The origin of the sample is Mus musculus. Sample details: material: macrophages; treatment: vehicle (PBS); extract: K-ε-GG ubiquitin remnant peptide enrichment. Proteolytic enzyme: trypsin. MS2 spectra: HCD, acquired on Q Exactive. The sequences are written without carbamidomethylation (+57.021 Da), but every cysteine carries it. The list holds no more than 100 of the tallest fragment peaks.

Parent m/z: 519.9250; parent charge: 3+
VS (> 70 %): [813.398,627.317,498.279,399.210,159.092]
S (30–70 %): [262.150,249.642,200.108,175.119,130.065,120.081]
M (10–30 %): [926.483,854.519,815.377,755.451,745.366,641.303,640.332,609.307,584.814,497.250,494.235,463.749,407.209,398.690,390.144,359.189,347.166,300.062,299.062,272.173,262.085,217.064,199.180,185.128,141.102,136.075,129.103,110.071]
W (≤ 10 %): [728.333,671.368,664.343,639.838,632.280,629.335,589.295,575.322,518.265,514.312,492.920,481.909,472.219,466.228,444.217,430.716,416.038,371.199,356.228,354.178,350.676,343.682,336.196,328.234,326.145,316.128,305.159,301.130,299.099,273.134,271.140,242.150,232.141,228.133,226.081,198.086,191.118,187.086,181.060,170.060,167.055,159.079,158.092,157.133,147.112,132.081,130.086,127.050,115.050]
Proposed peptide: M(ox)NQK(gg)LWEVHSR (confidence 0.99)
Mods: oxidation on M1 and a diglycine remnant of ubiquitin on K4 | Elemental formula: C66H104N22O20S | Mass error: +0.9 ppm | Backbone bonds with an ion: 9 of 10 | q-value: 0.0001 | From protein: F-box/WD repeat-containing protein 8 (Fbxw8, Q8BIA4) | Species: Mus musculus | Measured neutral mass: 1556.753 Da
Fragment matches:
imm(H) 110.071
y1-NH3 158.092
imm(W) 159.092
y1 175.119
b2-CH4SO 198.086
y3 2+ 200.108
y4 2+ 249.642
b2 262.085
y2 262.150
y5-H2O 2+ 305.159
int(WE) 316.128
b3-CH4SO 326.145
int(K(gg)L-CO) 328.234
int(K(gg)L) 356.228
b3 390.144
y6-NH3 2+ 398.690
y3 399.210
y7 2+ 463.749
b6 2+ 466.228
y4 498.279
y8 2+ 584.814
y5-H2O 609.307
y5 627.317
b4 632.280
y9-H2O 2+ 639.838
y9-NH3 2+ 640.332
b5-NH3 728.333
b5 745.366
y6 813.398
y7 926.483